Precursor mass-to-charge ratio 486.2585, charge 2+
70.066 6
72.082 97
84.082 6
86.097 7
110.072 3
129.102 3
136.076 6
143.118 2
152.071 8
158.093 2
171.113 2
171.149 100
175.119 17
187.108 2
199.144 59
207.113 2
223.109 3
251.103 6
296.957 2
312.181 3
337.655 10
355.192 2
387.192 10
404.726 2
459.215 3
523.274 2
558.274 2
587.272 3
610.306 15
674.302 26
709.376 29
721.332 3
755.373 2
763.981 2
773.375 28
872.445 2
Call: VVVSQM(ox)HR
Conf.: 99%
Modifications: oxidation on M6
Elemental formula: C40H70N14O12S
Calculated mass: 970.5018 Da
Share of listed intensity explained: 87%
Backbone bonds with an ion: 7 of 7
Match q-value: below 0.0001
Source protein: DNA-directed RNA polymerase subunit beta (rpoB, A1B015)
Peak labels:
ion	m/z
y1	175.119
y2	312.181
y3	459.215
y4	587.272
y5	674.302
y5^2	337.655
y6	773.375
y6^2	387.192
y7	872.445
b2	199.144
y1-17	158.093
y4-64	523.274
y5-64	610.306
y6-64	709.376
y6-18	755.373
y6-64^2	355.192
a2	171.149
internal-VS	187.108
imm. V	72.082
imm. H	110.072

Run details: The sample originates from Paracoccus denitrificans PD1222. The sample: strain: PD1222; material: cells; time: mid-exponential phase; extract: SDS lysate, tryptic peptides (SP3). Proteins were proteolysed with trypsin. Spectrometer: Q Exactive.